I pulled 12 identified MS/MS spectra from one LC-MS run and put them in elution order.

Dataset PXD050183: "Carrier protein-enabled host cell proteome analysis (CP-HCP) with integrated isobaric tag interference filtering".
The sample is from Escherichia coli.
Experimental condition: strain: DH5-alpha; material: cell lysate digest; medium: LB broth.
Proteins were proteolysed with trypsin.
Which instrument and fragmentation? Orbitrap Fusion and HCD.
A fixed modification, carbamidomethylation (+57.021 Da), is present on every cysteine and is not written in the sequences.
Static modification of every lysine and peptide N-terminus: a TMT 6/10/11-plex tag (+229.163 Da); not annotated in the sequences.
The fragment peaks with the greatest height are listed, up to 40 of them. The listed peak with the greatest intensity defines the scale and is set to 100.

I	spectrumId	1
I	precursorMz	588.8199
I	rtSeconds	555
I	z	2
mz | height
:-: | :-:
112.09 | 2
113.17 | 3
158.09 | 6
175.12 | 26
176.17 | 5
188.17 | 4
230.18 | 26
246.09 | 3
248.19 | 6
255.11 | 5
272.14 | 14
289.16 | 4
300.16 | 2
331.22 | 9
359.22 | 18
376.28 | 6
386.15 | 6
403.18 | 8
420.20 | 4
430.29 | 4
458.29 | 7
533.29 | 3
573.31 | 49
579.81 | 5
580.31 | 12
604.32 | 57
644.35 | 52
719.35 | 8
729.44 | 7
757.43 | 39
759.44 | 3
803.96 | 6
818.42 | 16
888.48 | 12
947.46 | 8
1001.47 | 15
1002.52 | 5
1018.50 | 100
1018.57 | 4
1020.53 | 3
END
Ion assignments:
- 175.12: y1
- 289.16: y2
- 420.20: y3
- 533.29: y4
- 604.32: y5
- 719.35: y6
- 818.42: y7
- 359.22: b1
- 458.29: b2
- 573.31: b3
- 644.35: b4
- 757.43: b5
- 888.48: b6
- 1002.52: b7
- 158.09: y1-NH3
- 272.14: y2-NH3
- 403.18: y3-NH3
- 331.22: a1
- 430.29: a2
- 729.44: a5
- 579.81: precursor-H2O 2+
- 580.31: precursor-NH3 2+
- 246.09: MN internal
- 300.16: DAI internal
- 112.09: imm R-NH3
Candidates, best first:
1. EVDAIMNR (99%)
Modifications: only the fixed ones; Precursor mass error: +6.9 ppm; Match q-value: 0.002; Protein match: Transcription termination/antitermination protein NusG (nusG, P0AFG1); Residues: 107-114

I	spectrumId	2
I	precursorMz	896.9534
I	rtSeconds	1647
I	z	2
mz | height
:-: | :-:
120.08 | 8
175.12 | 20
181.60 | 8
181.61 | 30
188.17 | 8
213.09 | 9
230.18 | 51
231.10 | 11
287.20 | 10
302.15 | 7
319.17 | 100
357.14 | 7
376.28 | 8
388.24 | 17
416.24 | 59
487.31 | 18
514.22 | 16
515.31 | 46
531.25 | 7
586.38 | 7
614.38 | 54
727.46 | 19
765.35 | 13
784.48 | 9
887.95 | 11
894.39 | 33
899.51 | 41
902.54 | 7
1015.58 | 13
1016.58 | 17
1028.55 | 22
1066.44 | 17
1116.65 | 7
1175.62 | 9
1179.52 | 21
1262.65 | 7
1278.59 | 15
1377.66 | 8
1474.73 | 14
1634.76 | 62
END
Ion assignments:
- 175.12: y1
- 319.17: y3
- 531.25: y5
- 765.35: y7
- 894.39: y8
- 1066.44: y10
- 1179.52: y11
- 1278.59: y12
- 1377.66: y13
- 416.24: b2
- 515.31: b3
- 614.38: b4
- 727.46: b5
- 784.48: b6
- 899.51: b7
- 1028.55: b8
- 1175.62: b9
- 1262.65: b10
- 1474.73: b12
- 302.15: y3-NH3
- 514.22: y5-NH3
- 388.24: a2
- 487.31: a3
- 586.38: a4
- 887.95: precursor-H2O 2+
- 213.09: PD internal
- 357.14: SPDG internal
- 120.08: imm F
Candidates, best first:
1. GEVVLGDEFSPDGSR (99%)
Modifications: only the fixed ones; Precursor mass error: +4.5 ppm; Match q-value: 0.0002; Protein match: Phosphoribosylaminoimidazole-succinocarboxamide synthase (purC, P0A7D9); Residues: 185-199

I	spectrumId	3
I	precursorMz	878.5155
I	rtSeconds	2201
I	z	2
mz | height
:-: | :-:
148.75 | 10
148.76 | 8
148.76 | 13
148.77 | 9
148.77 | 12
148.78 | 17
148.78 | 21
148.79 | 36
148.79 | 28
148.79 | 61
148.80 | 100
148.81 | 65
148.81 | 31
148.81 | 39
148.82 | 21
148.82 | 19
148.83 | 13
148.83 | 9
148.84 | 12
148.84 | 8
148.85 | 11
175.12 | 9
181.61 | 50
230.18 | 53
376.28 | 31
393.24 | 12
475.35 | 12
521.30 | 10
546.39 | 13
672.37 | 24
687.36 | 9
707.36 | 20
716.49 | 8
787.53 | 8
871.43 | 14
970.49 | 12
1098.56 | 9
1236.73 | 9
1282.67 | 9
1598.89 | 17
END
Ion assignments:
- 376.28: y1
- 475.35: y2
- 546.39: y3
- 716.49: y5
- 787.53: y6
- 393.24: b1
- 521.30: b2
- 707.36: b4
Candidates, best first:
1. YQGEYVAGLAVK (90%)
Modifications: only the fixed ones; Precursor mass error: +10.9 ppm; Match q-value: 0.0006

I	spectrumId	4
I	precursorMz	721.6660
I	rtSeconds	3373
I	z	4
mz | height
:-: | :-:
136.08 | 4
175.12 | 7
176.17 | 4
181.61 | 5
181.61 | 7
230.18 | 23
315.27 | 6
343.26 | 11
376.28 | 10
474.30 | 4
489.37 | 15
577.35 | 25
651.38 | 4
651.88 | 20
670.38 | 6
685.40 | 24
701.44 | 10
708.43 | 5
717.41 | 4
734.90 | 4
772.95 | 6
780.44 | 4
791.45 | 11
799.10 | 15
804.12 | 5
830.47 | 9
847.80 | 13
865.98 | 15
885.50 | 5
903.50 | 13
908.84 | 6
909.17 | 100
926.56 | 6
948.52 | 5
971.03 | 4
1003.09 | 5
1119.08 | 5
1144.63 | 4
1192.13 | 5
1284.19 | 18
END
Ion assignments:
- 376.28: y1
- 489.37: y2
- 701.44: y4
- 926.56: y6
- 577.35: y8 2+
- 670.38: y10 2+
- 734.90: y11 2+
- 791.45: y12 2+
- 685.40: y14 3+
- 780.44: y17 3+
- 804.12: y18 3+
- 847.80: y19 3+
- 343.26: b1
- 474.30: b2
- 830.47: b6
- 651.88: b8 2+
- 708.43: b9 2+
- 772.95: b10 2+
- 865.98: b12 2+
- 799.10: b18 3+
- 971.03: b14-NH3 2+
- 315.27: a1
- 717.41: precursor-NH3 4+
Candidates, best first:
1. IMAGIDKDIEGEARPQPDIK (99%)
Modifications: only the fixed ones; Precursor mass error: +7.1 ppm; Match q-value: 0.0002; Protein match: Energy-dependent translational throttle protein EttA (ettA, P0A9W4); Residues: 51-70

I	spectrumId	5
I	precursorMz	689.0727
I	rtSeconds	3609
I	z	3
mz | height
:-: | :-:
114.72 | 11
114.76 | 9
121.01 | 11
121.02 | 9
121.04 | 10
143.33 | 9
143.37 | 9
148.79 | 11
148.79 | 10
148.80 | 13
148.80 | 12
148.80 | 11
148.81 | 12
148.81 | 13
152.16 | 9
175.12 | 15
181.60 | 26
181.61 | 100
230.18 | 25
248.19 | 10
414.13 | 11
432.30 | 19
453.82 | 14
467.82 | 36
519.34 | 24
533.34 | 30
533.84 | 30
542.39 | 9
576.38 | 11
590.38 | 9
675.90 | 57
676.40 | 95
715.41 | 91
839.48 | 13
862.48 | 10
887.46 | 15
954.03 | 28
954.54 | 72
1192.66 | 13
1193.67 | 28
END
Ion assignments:
- 175.12: y1
- 715.41: y7
- 887.46: y9
- 432.30: b3 2+
- 467.82: b4 2+
- 533.34: b5 2+
- 675.90: b8 2+
- 533.84: b5 2+ M+1
- 676.40: b8 2+ M+1
Candidates, best first:
1. IKYAMIGDPTGALTR (90%)
Modifications: only the fixed ones; Precursor mass error: +7.5 ppm; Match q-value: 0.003; Protein match: Alkyl hydroperoxide reductase C (ahpC, P0AE10); Residues: 92-106

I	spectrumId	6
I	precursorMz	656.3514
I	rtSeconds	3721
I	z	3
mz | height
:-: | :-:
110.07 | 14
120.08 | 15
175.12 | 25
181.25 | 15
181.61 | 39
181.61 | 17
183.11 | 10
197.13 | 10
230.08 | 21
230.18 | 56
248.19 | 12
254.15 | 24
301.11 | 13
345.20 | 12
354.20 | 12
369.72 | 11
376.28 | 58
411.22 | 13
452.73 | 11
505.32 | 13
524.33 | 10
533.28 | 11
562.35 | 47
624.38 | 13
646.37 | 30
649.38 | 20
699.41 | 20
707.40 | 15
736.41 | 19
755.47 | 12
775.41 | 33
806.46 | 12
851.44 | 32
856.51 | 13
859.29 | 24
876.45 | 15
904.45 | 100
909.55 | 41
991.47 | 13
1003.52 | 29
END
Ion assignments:
- 175.12: y1
- 876.45: y8
- 991.47: y9
- 707.40: b4
- 806.46: b5
- 120.08: imm F
Candidates, best first:
1. QFTTVVADSGDIESIR (90%)
Modifications: only the fixed ones; Precursor mass error: +5.8 ppm; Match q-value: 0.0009; Protein match: Transaldolase A (talA, P0A869); Residues: 9-24

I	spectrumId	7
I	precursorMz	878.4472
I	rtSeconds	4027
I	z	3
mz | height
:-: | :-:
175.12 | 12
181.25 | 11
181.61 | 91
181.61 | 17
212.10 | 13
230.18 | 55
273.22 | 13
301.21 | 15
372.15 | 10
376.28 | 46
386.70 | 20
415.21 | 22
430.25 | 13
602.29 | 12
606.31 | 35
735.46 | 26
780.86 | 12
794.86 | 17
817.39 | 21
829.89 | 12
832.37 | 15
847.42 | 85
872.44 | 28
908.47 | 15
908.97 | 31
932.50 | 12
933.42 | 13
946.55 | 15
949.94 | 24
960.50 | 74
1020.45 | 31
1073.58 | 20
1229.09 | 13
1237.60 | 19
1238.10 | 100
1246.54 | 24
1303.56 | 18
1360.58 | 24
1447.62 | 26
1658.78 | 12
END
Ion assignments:
- 175.12: y1
- 602.29: y5
- 832.37: y7
- 933.42: y8
- 1020.45: y9
- 1246.54: y11
- 1303.56: y12
- 1360.58: y13
- 1447.62: y14
- 780.86: y15 2+
- 606.31: b3
- 847.42: b6
- 960.50: b7
- 1073.58: b8
- 932.50: a7
- 212.10: GGP internal
Candidates, best first:
1. DFNPSGIILSGGPESTTEENSPR (99%)
Modifications: only the fixed ones; Precursor mass error: +14.4 ppm; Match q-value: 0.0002; Protein match: GMP synthase [glutamine-hydrolyzing] (guaA, P64295); Residues: 48-70

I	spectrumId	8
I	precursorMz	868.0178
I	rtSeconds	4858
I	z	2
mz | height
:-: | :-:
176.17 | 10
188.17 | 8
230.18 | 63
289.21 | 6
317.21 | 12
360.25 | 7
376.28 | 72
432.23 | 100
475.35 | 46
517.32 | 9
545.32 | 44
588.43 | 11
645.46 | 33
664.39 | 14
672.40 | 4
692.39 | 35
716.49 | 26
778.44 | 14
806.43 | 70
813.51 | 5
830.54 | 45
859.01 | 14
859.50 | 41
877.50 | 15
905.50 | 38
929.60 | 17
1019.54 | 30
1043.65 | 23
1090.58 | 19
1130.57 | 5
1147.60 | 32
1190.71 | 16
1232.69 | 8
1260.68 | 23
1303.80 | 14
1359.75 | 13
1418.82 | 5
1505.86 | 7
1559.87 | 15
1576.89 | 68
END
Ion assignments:
- 376.28: y1
- 475.35: y2
- 588.43: y3
- 645.46: y4
- 716.49: y5
- 830.54: y6
- 929.60: y7
- 1043.65: y8
- 1190.71: y9
- 1303.80: y10
- 1418.82: y11
- 317.21: b1
- 432.23: b2
- 545.32: b3
- 692.39: b4
- 806.43: b5
- 905.50: b6
- 1019.54: b7
- 1090.58: b8
- 1147.60: b9
- 1260.68: b10
- 1359.75: b11
- 813.51: y6-NH3
- 1130.57: b9-NH3
- 289.21: a1
- 517.32: a3
- 664.39: a4
- 778.44: a5
- 877.50: a6
- 1232.69: a10
- 859.01: precursor-H2O 2+
- 859.50: precursor-NH3 2+
Candidates, best first:
1. SDLFNVNAGIVK (99%)
Modifications: only the fixed ones; Precursor mass error: +7.4 ppm; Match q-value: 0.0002; Protein match: Malate dehydrogenase (mdh, P61891); Residues: 88-99

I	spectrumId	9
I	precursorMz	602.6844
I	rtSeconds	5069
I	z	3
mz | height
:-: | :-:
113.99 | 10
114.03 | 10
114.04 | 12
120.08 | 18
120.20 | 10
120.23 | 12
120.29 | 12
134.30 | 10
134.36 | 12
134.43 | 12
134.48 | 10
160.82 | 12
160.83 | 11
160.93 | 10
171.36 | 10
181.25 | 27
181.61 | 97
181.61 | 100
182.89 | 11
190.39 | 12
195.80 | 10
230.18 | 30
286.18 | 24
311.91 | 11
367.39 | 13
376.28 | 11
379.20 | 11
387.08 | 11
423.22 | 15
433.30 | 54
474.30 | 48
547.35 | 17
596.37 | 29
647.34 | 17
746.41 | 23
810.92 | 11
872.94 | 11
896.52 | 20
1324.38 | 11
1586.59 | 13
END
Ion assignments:
- 376.28: y1
- 433.30: y2
- 547.35: y3
- 647.34: b4
- 746.41: b5
- 120.08: imm F
Candidates, best first:
1. NVM(+15.99)GVPAVFVNGK (90%)
Modifications: oxidation on M3; Precursor mass error: +2.1 ppm; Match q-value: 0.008; Protein match: Alkyl hydroperoxide reductase subunit F (ahpF, P35340); Residues: 167-179

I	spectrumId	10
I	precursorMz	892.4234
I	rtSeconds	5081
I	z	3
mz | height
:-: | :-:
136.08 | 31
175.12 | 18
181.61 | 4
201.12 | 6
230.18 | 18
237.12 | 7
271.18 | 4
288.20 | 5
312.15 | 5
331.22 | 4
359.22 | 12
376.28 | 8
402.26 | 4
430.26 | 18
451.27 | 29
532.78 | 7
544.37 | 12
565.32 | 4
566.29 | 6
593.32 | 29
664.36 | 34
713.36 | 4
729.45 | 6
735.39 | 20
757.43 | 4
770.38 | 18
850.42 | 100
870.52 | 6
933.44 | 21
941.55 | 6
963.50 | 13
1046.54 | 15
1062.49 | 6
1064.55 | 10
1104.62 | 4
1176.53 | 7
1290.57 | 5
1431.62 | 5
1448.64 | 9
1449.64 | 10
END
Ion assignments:
- 175.12: y1
- 288.20: y2
- 451.27: y3
- 566.29: y4
- 713.36: y5
- 770.38: y6
- 933.44: y7
- 1062.49: y8
- 1176.53: y9
- 1290.57: y10
- 1448.64: y12
- 664.36: b4
- 735.39: b5
- 850.42: b6
- 963.50: b7
- 1064.55: b8
- 271.18: y2-NH3
- 1431.62: y12-NH3
- 1046.54: b8-H2O
- 136.08: imm Y
- 1449.64: y12 M+1
Candidates, best first:
1. EAYAADITYGTNNEYGFDYLR (99%)
Modifications: only the fixed ones; Precursor mass error: +3.5 ppm; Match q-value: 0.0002; Protein match: Protein translocase subunit SecA (secA, Q8X996); Residues: 168-188

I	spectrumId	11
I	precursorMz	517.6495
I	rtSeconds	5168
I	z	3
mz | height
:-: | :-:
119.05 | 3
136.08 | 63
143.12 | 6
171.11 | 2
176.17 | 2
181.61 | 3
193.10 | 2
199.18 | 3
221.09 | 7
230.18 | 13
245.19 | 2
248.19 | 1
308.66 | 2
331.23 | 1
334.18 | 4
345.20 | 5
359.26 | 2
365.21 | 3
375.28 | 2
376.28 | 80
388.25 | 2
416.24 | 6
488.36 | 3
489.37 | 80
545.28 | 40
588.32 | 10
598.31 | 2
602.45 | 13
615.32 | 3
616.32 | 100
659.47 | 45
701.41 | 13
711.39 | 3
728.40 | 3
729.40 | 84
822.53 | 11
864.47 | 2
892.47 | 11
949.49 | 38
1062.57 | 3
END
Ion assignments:
- 376.28: y1
- 489.37: y2
- 245.19: y2 2+
- 602.45: y3
- 659.47: y4
- 822.53: y5
- 345.20: b1
- 416.24: b2
- 545.28: b3
- 616.32: b4
- 729.40: b5
- 892.47: b6
- 949.49: b7
- 1062.57: b8
- 359.26: y1-NH3
- 598.31: b4-H2O
- 711.39: b5-H2O
- 388.25: a2
- 588.32: a4
- 701.41: a5
- 864.47: a6
- 143.12: GL-CO internal
- 171.11: GL internal
- 136.08: imm Y
Candidates, best first:
1. DAEALYGLLK (99%)
Modifications: only the fixed ones; Precursor mass error: +9.4 ppm; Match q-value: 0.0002; Protein match: Signal recognition particle receptor FtsY (ftsY, P10121); Residues: 263-272

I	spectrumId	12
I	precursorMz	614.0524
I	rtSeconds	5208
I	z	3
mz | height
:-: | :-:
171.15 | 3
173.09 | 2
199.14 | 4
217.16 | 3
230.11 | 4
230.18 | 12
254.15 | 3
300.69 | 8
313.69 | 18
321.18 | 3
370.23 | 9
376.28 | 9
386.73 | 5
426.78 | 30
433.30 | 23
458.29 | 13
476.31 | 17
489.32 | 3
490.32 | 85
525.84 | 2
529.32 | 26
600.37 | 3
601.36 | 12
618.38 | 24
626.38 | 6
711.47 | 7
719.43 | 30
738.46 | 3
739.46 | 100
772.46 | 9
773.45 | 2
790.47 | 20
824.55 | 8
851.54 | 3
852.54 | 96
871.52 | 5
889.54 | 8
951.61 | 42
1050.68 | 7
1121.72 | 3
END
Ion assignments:
- 376.28: y1
- 433.30: y2
- 217.16: y2 2+
- 490.32: y3
- 618.38: y4
- 719.43: y5
- 790.47: y6
- 889.54: y7
- 458.29: b2
- 529.32: b3
- 626.38: b4
- 739.46: b5
- 852.54: b6
- 951.61: b7
- 1050.68: b8
- 1121.72: b9
- 600.37: y4-H2O
- 601.36: y4-NH3
- 772.46: y6-H2O
- 773.45: y6-NH3
- 386.73: y6-H2O 2+
- 871.52: y7-H2O
- 711.47: a5
- 824.55: a6
- 171.15: VV-CO internal
- 173.09: AT internal
- 199.14: VV internal
- 230.11: TQ internal
Candidates, best first:
1. LDAPLIVVATQGGK (99%)
Modifications: only the fixed ones; Precursor mass error: +6.4 ppm; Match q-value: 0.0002; Protein match: Pyruvate kinase I (pykF, P0AD62); Residues: 369-382